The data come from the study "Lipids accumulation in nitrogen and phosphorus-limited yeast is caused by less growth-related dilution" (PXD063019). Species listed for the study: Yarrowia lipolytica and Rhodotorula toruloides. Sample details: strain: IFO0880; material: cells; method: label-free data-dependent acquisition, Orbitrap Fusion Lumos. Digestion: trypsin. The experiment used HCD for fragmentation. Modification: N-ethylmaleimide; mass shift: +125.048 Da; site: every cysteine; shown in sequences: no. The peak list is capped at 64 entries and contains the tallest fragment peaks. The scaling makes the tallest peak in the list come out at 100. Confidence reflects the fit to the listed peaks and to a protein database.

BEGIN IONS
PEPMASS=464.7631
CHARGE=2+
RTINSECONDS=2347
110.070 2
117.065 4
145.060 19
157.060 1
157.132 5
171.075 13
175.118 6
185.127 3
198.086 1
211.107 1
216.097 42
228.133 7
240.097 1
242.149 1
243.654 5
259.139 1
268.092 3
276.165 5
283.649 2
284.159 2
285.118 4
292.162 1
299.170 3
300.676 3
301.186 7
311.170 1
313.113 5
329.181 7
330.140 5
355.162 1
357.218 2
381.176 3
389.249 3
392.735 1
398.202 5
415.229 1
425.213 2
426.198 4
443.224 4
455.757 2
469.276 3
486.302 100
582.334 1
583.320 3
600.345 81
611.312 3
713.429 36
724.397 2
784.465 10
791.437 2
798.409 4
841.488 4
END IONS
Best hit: SGALNPLTR 99%
Modified residues: none; Matched intensity: 87%; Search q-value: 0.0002; Observed mass: 927.512 Da; Order taken from the database: none
Identified fragments:
117.065 → a2
145.060 → b2
157.132 → internal-AL-CO
175.118 → y1
185.127 → internal-AL
198.086 → b3-H2O
216.097 → b3
228.133 → internal-LN
242.149 → internal-GAL
243.654 → y4++
259.139 → y2-NH3
276.165 → y2
292.162 → y5-NH3++
299.170 → internal-ALN
300.676 → y5++
301.186 → a4
311.170 → b4-H2O
329.181 → b4
357.218 → y6++
389.249 → y3
392.735 → y7++
415.229 → a5
425.213 → b5-H2O
426.198 → b5-NH3
443.224 → b5
455.757 → prec-H2O++
469.276 → y4-NH3
486.302 → y4
582.334 → y5-H2O
583.320 → y5-NH3
600.345 → y5
713.429 → y6
784.465 → y7
841.488 → y8